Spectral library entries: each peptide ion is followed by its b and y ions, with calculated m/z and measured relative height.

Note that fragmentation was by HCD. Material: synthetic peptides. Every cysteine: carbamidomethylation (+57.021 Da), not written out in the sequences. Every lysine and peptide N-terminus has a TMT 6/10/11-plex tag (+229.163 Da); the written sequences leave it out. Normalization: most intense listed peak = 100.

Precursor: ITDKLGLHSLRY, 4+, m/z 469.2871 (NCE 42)
1086.6923 (1) "b6"
958.5469 (4) "y8"
845.4628 (11) "y7"
788.4413 (4) "y6"
766.4434 (4) "y11++"
675.3573 (32) "y5"
600.3918 (15) "b7++"
559.3289 (53) "b3"
543.8498 (100) "b6++"
538.2984 (82) "y4"
515.3391 (30) "b5++"
458.7970 (74) "b4++"
451.2664 (12) "y3"
444.3019 (9) "b2"
343.2543 (14) "b1"
338.1823 (19) "y2"
182.0812 (2) "y1"

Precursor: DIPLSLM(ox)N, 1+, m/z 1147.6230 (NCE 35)
1015.5695 (2) "b7"
868.5341 (14) "b6"
755.4501 (33) "b5"
690.3491 (8) "y6"
668.4180 (26) "b4"
555.3340 (21) "b3"
480.2122 (2) "y4"
458.2812 (85) "b2"
393.1802 (2) "y3"
345.1971 (100) "b1"
280.0962 (8) "y2"

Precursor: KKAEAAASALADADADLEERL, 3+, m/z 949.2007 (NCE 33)
1630.7919 (5) "y16"
1559.7548 (4) "y15"
1488.7177 (9) "y14"
1401.6857 (7) "y13"
1330.6486 (14) "y12"
1286.8400 (3) "b6"
1279.6995 (5) "b19++"
1217.5645 (30) "y11"
1215.1782 (9) "b18++"
1150.6569 (5) "b17++"
1146.5273 (21) "y10"
1130.0869 (3) "y20++"
1094.1149 (45) "b16++"
1036.6013 (6) "b15++"
1031.5004 (46) "y9"
1001.0828 (48) "b14++"
960.4633 (10) "y8"
908.0508 (100) "b12++"
850.5373 (39) "b11++"
845.4363 (68) "y7"
815.0187 (77) "b10++"
774.3992 (8) "y6"
758.4767 (98) "b9++"
722.9582 (75) "b8++"
679.4421 (61) "b7++"
659.3723 (82) "y5"
643.9236 (64) "b6++"
608.4050 (41) "b5++"
587.4281 (13) "b1"
572.8865 (63) "b4++"
546.2882 (14) "y4"
508.3652 (10) "b3++"
472.8466 (7) "b2++"
417.2456 (47) "y3"
294.2177 (3) "b1++"
288.2030 (23) "y2"
132.1019 (1) "y1"

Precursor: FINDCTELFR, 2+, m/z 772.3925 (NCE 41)
1222.5975 (6) "b8"
1167.5463 (27) "y9"
1109.5134 (42) "b7"
1054.4623 (29) "y8"
980.4709 (18) "b6"
940.4193 (12) "y7"
879.4232 (23) "b5"
825.3923 (100) "y6"
719.3926 (75) "b4"
665.3617 (11) "y5"
604.3656 (30) "b3"
564.3140 (15) "y4"
490.3227 (44) "b2"
435.2714 (47) "y3"
377.2386 (98) "b1"
322.1874 (18) "y2"
175.1190 (97) "y1"

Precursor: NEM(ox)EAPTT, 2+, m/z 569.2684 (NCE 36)
820.3708 (67) "b5"
749.3337 (100) "b4"
620.2911 (24) "b3"
473.2557 (27) "b2"
389.2031 (3) "y4"
344.2131 (10) "b1"
318.1660 (36) "y3"
221.1132 (12) "y2"
120.0655 (6) "y1"

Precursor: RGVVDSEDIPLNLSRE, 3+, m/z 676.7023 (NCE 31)
1272.6431 (5) "y11"
1200.6422 (4) "b9"
1087.5581 (11) "b8"
1056.5684 (3) "y9"
941.5414 (8) "y8"
828.4574 (47) "y7"
819.4567 (1) "b13++"
762.9146 (2) "b12++"
756.4565 (2) "b5"
731.4046 (7) "y6"
705.8931 (3) "b11++"
649.3511 (7) "b10++"
618.3206 (11) "y5"
600.8247 (33) "b9++"
544.2827 (100) "b8++"
504.2776 (2) "y4"
486.7692 (6) "b7++"
471.2744 (2) "y8++"
422.2479 (1) "b6++"
414.7323 (24) "y7++"
391.1936 (2) "y3"
378.7319 (40) "b5++"
321.2184 (1) "b4++"
148.0604 (3) "y1"

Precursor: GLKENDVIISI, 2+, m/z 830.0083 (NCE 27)
764.4610 (34) "b10++"
720.9449 (100) "b9++"
664.4030 (92) "b8++"
607.8609 (29) "b7++"
558.3267 (29) "b6++"
219.1339 (5) "y2"

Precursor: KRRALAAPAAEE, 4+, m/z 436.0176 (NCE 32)
732.9800 (10) "b10++"
697.4614 (27) "b9++"
661.9429 (1) "b8++"
613.4165 (9) "b7++"
577.8979 (1) "b6++"
532.0033 (26) "b11+++"
488.9891 (66) "b10+++"
465.3101 (100) "b9+++"
441.6310 (39) "b8+++"
409.2801 (17) "b7+++"
385.6010 (2) "b6+++"
277.1030 (2) "y2"
148.0604 (39) "y1"

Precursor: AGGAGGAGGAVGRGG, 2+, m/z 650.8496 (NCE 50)
1000.4919 (8) "y14"
943.4704 (3) "y13"
886.4490 (2) "y12"
856.4474 (16) "b10"
815.4119 (7) "y11"
785.4103 (62) "b9"
728.3889 (25) "b8"
701.3689 (5) "y9"
671.3674 (19) "b7"
630.3318 (8) "y8"
600.3303 (100) "b6"
573.3104 (7) "y7"
543.3088 (25) "b5"
516.2889 (6) "y6"
486.2874 (29) "b4"
472.2389 (4) "y13++"
445.2518 (9) "y5"
415.2502 (37) "b3"
358.2288 (30) "b2"
346.1833 (20) "y4"
301.2073 (45) "b1"
289.1619 (14) "y3"
133.0608 (8) "y2"

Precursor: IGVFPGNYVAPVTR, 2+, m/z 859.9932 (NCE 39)
1544.8674 (3) "b13"
1376.7321 (30) "y13"
1319.7107 (5) "y12"
1247.6986 (7) "b10"
1220.6422 (25) "y11"
1176.6615 (8) "b9"
1077.5930 (14) "b8"
1073.5739 (55) "y10"
976.5211 (8) "y9"
919.4996 (4) "y8"
914.5297 (23) "b7"
805.4567 (9) "y7"
800.4868 (6) "b6"
646.4125 (69) "b4"
642.3933 (9) "y6"
543.3250 (21) "y5"
537.2905 (1) "y10++"
499.3441 (100) "b3"
472.2878 (34) "y4"
400.2757 (99) "b2"
375.2350 (1) "y3"
343.2543 (54) "b1"
276.1666 (9) "y2"
175.1190 (38) "y1"

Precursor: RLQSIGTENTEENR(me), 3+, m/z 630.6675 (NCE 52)
905.3959 (5) "y7"
884.5515 (6) "b6"
827.5300 (5) "b5"
776.3533 (14) "y6"
714.4460 (14) "b4"
662.3104 (17) "y5"
627.4139 (10) "b3"
614.8460 (10) "b9++"
561.2627 (20) "y4"
557.8245 (18) "b8++"
499.3554 (60) "b2"
493.3032 (6) "b7++"
442.7794 (22) "b6++"
432.2201 (30) "y3"
414.2687 (12) "b5++"
386.2713 (31) "b1"
357.7266 (35) "b4++"
314.2106 (22) "b3++"
303.1775 (63) "y2"
250.1813 (6) "b2++"
193.6393 (34) "b1++"
189.1346 (100) "y1"

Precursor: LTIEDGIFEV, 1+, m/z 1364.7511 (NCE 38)
1247.6721 (3) "b9"
1118.6295 (6) "b8"
971.5611 (19) "b7"
858.4770 (76) "b6"
801.4556 (89) "b5"
686.4286 (30) "b4"
557.3860 (31) "b3"
444.3019 (100) "b2"
343.2543 (75) "b1"

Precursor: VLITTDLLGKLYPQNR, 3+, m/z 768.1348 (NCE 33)
1317.7841 (10) "y9"
1204.7000 (20) "y8"
1098.6971 (10) "b8"
1064.6427 (20) "b15++"
987.5829 (50) "y15++"
985.6131 (20) "b7"
931.0409 (30) "y14++"
895.0656 (50) "b12++"
874.4988 (40) "y13++"
872.5291 (80) "b6"
823.9750 (10) "y12++"
813.5339 (40) "b11++"
790.4206 (20) "y6"
773.4512 (10) "y11++"
757.5021 (30) "b5"
756.9919 (40) "b10++"
715.9377 (100) "y10++"
677.3365 (20) "y5"
659.3956 (20) "y9++"
656.4544 (20) "b4"
602.8536 (20) "y8++"
555.4067 (40) "b3"
514.2732 (60) "y4"
442.3227 (60) "b2"
329.2386 (70) "b1"
175.1190 (40) "y1"

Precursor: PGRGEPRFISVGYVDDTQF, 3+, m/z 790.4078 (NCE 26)
1102.5685 (34) "b18++"
1038.5392 (55) "b17++"
988.0154 (100) "b16++"
930.5019 (45) "b15++"
872.9885 (45) "b14++"
823.4623 (36) "b6"
741.9225 (7) "b12++"
713.4119 (11) "b11++"
663.8776 (5) "b10++"
620.3616 (11) "b9++"
395.1925 (5) "y3"
363.7084 (50) "b5++"
294.1448 (23) "y2"
166.0863 (27) "y1"